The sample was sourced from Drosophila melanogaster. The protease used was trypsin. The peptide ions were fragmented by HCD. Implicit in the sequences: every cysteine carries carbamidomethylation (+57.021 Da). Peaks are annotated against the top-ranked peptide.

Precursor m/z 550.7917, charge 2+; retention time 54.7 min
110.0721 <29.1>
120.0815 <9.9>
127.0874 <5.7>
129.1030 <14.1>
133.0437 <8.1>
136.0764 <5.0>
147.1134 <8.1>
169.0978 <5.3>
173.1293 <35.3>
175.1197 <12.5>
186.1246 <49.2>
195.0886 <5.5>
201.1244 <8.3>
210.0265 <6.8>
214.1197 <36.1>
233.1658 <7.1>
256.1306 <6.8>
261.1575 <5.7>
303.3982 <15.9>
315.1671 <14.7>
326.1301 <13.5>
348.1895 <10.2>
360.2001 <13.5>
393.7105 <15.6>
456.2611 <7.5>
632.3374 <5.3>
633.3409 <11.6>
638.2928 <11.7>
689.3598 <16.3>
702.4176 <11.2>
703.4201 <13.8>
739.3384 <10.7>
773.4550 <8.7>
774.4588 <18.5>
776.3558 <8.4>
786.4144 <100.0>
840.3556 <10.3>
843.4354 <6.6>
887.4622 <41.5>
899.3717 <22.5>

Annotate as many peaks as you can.
175.1197 is y1; 632.3374 is y5; 689.3598 is y6; 786.4144 is y7; 393.7105 is y7 2+; 887.4622 is y8; 214.1197 is b2; 315.1671 is b3; 186.1246 is a2; 173.1293 is int(VT-CO); 201.1244 is int(VT); 256.1306 is int(TPG)

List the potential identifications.
NVTPGSEQIR - very high

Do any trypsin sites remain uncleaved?
There are none.